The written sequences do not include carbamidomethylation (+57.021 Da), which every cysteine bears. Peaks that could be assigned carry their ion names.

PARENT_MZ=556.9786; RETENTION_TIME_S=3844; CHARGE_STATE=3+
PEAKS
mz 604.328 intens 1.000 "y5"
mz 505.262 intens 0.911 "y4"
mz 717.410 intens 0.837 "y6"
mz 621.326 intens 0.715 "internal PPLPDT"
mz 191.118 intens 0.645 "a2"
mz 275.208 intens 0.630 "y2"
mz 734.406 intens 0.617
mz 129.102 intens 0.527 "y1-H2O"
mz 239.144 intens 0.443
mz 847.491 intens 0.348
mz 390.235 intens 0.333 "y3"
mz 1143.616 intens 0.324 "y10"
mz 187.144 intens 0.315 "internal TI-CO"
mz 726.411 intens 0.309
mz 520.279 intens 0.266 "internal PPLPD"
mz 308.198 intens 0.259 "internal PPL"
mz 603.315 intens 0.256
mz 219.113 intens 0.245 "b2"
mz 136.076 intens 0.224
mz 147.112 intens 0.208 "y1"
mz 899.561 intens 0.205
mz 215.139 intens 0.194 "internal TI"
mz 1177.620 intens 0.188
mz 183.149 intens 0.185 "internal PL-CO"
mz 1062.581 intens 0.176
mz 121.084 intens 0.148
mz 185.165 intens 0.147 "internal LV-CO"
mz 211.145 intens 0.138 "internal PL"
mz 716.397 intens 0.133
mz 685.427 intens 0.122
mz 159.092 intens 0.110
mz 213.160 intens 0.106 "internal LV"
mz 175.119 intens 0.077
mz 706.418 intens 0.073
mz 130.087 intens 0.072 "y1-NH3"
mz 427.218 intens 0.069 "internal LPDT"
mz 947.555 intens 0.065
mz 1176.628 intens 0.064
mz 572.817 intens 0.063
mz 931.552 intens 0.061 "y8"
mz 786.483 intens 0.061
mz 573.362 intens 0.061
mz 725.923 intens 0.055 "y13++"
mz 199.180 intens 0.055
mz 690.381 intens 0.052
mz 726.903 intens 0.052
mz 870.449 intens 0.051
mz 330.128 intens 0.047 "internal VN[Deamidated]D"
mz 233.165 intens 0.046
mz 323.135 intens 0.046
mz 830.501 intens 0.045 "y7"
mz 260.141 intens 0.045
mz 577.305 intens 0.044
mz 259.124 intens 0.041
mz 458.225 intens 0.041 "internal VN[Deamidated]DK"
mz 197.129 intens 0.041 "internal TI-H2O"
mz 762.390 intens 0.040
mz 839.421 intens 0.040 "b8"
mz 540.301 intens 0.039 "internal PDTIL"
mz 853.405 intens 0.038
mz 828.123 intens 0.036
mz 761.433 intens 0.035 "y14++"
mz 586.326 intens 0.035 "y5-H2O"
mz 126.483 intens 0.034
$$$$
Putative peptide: FAPPLPDTILVN[Deamidated]DKK
Posterior probability: 99%
Monoisotopic mass: 1667.9134 Da
Precursor mass error: +0.3 ppm
Intensity explained: 66%
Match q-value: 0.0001
Taxon: Sordaria macrospora
Residues the ladder does not order: P3-L5, P6-D7

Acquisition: Sample: Sordaria macrospora. The sample: strain: R19027 (wild type); genotype: wild type; genome: PRJNA391581; material: mycelium; time: 7 days; medium: BMM liquid medium; method: trypsin digestion, pH 8. Peptides were produced with trypsin as the protease.